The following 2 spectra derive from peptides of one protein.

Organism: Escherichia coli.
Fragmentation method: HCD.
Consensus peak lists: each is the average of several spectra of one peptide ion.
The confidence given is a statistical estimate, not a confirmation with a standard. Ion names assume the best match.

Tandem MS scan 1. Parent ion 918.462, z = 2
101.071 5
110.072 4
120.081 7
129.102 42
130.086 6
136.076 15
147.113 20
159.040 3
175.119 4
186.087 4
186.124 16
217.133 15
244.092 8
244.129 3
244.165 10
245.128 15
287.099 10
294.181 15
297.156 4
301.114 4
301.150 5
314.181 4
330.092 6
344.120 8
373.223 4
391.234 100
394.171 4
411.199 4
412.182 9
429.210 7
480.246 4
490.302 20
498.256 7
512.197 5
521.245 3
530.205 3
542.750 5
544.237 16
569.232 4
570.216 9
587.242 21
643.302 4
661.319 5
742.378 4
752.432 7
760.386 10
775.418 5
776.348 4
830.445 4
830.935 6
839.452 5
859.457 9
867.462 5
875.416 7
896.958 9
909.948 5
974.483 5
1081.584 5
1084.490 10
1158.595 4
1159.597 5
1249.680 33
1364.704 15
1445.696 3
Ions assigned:
  101.071 immonium Q
  120.081 immonium F
  129.102 y1-H2O
  130.086 y1-NH3
  136.076 immonium Y
  147.113 y1
  159.040 b1
  186.087 internal-QG
  186.124 internal-GK
  217.133 internal-PF-CO
  244.129 internal-KD
  245.128 internal-PF
  287.099 b2
  294.181 y2
  301.150 internal-GKD
  314.181 internal-QGK
  344.120 b3
  373.223 y3-H2O
  391.234 y3
  429.210 internal-QGKD
  490.302 y4
  498.256 internal-PATLD
  542.750 b10^2+
  569.232 b5-H2O
  570.216 b5-NH3
  587.242 b5
  661.319 internal-PATLDY
  752.432 y6
  775.418 y14^2+
  830.445 y15-H2O^2+
  830.935 y15-NH3^2+
  839.452 y15^2+
  867.462 y7
  909.948 prec-NH3^2+
  1081.584 y9
  1084.490 b10
  1249.680 y11
  1364.704 y12
  1445.696 b13
Putative IDs: {"[+43.0058]-DQGKDPATLDYVVPFK": "99%"}

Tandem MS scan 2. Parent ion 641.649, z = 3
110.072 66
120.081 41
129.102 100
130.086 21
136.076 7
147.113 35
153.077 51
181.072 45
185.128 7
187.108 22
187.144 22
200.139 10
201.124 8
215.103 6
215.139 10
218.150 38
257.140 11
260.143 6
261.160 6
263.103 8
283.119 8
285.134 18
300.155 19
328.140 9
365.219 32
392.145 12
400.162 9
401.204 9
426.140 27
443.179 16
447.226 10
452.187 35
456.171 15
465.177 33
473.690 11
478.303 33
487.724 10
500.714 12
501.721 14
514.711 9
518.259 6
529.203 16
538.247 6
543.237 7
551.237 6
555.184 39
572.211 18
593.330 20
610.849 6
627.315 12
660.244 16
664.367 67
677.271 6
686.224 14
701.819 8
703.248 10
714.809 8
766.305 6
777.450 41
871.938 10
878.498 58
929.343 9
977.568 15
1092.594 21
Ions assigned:
  110.072 immonium H
  120.081 immonium F
  129.102 y1-H2O
  130.086 y1-NH3
  147.113 y1
  153.077 a1
  181.072 b1
  185.128 internal-IA
  187.108 internal-DV-CO
  187.144 internal-TI-CO
  200.139 y2-H2O
  201.124 y2-NH3
  215.103 internal-DV
  215.139 internal-TI
  218.150 y2
  260.143 internal-MK
  261.160 internal-LF
  263.103 internal-FD
  300.155 internal-IAD
  328.140 b2
  365.219 y3
  392.145 internal-FDE
  401.204 internal-TIAD
  447.226 internal-ADLF
  465.177 b7-NH3^2+
  473.690 b7^2+
  478.303 y4
  514.711 b8-NH3^2+
  572.211 b4
  593.330 y5
  610.849 y11^2+
  664.367 y6
  703.248 b5
  714.809 b12-NH3^2+
  777.450 y7
  871.938 y15^2+
  878.498 y8
  929.343 b7-NH3
  977.568 y9
  1092.594 y10
Putative IDs: {"[+43.0058]-HFDEMKDVTIADLFAK": "98%"}

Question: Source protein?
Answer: Glucose-6-phosphate isomerase (pgi, P0A6T1).

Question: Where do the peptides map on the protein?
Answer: HFDEMKDVTIADLFAK (18-33), DQGKDPATLDYVVPFK (446-461).

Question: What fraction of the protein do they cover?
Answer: Coverage: 32 of 549 residues, 6%.